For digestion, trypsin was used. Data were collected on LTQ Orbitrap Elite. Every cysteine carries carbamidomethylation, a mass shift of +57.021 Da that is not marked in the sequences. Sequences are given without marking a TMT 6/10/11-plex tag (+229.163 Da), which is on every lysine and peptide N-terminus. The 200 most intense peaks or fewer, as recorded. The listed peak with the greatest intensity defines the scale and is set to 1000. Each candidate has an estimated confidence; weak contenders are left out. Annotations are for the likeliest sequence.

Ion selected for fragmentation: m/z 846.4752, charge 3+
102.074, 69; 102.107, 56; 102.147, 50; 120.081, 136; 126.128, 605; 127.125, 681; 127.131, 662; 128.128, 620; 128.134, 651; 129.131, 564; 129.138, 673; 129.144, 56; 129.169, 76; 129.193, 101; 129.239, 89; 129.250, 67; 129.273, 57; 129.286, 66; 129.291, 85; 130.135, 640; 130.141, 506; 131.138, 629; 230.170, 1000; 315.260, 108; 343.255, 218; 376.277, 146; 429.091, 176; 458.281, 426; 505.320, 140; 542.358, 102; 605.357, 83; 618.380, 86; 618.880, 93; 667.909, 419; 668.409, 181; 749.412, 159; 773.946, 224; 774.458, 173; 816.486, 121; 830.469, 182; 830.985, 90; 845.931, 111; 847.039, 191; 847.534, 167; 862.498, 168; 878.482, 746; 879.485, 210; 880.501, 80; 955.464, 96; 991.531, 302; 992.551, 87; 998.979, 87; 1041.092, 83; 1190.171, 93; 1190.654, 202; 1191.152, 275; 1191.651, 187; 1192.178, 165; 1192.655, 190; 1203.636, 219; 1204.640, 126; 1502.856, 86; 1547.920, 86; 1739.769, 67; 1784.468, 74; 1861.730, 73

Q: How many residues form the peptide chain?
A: It has 16 residues.

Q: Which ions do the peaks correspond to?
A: {"376.28": "y1+ +K", "505.32": "y2+ +E", "878.48": "y5+ +PFE", "618.38": "y6++ +K", "667.91": "y7++ +V", "773.95": "y9++ +PD", "343.26": "b1+ +L", "458.28": "b2+ +D", "605.36": "b3+ +F", "749.41": "b5+ +SG", "862.50": "b6+ +I", "991.53": "b7+ +E", "830.47": "b11++", "315.26": "a1+", "120.08": "immonium F", "230.17": "tag ion", "126.13": "tag reporter", "127.13": "tag reporter", "127.13": "tag reporter", "128.13": "tag reporter", "128.13": "tag reporter", "129.13": "tag reporter", "129.14": "tag reporter", "129.14": "tag reporter", "130.14": "tag reporter", "130.14": "tag reporter", "131.14": "tag reporter", "618.88": "y6++ isotope", "668.41": "y7++ isotope", "879.49": "y5+ isotope"}

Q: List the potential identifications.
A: LDFSGIEPDVKPFEEK
Reliability: confident

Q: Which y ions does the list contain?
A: y1, y2, y5, y6, y7 and y9.

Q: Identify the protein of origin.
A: Dedicator of cytokinesis 11 (Dock11, A0A0G2JV16), residues 347 to 362.

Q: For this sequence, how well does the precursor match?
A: Theory gives m/z 846.4751; the error is then +0.2 ppm.

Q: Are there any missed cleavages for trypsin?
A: No, none.